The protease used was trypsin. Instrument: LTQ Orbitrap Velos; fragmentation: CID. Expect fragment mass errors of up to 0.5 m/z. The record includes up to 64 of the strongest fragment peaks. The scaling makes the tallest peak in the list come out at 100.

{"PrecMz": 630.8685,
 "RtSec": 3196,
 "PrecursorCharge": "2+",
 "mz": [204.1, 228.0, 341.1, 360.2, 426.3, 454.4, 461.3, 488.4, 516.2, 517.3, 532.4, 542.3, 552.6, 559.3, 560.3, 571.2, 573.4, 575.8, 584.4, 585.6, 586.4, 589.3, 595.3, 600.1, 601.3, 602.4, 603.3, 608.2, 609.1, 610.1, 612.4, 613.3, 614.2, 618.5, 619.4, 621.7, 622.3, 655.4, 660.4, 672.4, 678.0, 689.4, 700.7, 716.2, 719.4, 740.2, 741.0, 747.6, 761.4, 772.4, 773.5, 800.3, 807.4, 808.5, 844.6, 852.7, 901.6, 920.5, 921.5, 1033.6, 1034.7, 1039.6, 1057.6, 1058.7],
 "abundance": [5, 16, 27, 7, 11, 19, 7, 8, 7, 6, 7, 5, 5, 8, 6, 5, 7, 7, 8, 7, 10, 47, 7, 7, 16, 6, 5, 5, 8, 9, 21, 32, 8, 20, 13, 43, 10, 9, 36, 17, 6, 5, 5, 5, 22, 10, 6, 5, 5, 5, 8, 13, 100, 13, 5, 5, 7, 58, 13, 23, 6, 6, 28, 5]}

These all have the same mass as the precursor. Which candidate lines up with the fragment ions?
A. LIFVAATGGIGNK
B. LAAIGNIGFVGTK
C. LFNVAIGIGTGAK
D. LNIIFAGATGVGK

D

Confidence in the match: confident, 99%
Interpreted peaks:
y2	204.1
y4	360.2
y5	461.3
y6	532.4
y7	589.3
y8	660.4
y9	807.4
y10	920.5
y11	1033.6
b2	228.0
b3	341.1
b4	454.4
b5	601.3
b6	672.4
b8	800.3
b9	901.6
b11	1057.6
b5-NH3	584.4
b6-NH3	655.4
b11-H2O	1039.6
a4	426.3
a5	573.4
a8	772.4
precursor-H2O²⁺	621.7
b5 isotope	602.4
y9 isotope	808.5
y10 isotope	921.5
y11 isotope	1034.7
b11 isotope	1058.7